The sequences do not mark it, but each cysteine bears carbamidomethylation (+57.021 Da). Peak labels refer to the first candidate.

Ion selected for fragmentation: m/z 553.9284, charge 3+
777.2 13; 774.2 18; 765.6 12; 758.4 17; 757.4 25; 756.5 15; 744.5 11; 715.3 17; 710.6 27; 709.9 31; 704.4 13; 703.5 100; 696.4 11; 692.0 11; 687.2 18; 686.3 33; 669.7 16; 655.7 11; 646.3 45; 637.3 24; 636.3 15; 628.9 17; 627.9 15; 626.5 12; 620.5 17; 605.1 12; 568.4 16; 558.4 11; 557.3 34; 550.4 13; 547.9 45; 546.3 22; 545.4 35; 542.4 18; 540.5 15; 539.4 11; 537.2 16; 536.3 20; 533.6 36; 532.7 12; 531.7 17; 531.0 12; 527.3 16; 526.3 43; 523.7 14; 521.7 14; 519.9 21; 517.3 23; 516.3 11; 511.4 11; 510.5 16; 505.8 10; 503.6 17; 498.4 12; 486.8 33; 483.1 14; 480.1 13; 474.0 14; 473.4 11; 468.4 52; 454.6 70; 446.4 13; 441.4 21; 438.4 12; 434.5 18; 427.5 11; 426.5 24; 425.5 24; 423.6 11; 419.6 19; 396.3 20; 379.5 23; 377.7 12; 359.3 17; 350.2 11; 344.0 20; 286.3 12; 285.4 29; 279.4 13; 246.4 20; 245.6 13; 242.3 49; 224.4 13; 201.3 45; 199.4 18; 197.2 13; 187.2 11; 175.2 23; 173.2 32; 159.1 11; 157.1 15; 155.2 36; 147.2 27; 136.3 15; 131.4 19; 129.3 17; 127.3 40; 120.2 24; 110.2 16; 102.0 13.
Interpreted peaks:
110.2  Imm-H
120.2  Imm-F
175.2  y1
242.3  b2
526.3  b4
527.3  b4 M+1
547.9  p-H2O+++
557.3  y4
558.4  y4 M+1
636.3  y10++
686.3  y5
687.2  y5 M+1
709.9  y11++
756.5  b6
757.4  y6
774.2  y12++
Shortlist:
1. LQFHETFAEMNHR (0.99)
Modified residues: none; Molecular formula: C73H106N22O21S; Monoisotopic mass: 1658.7624 Da; Matched intensity: 20%; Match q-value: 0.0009; Protein match: Cytochrome c oxidase subunit 4 isoform 2, mitochondrial (Cox4i2, Q91W29); Location: 87-99; Species: Mus musculus; Order taken from the database: E5-T6, M10-H12

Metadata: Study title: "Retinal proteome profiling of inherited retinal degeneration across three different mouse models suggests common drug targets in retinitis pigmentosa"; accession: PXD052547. The sample was obtained from Mus musculus. Sample conditions: material: retina; genotype: RhoP23H/WT heterozygous; health: retinitis pigmentosa model (autosomal dominant). Proteolytic enzyme: trypsin. How were the spectra acquired? On Orbitrap Fusion Lumos, using HCD. Expect fragment mass errors of up to 0.5 m/z.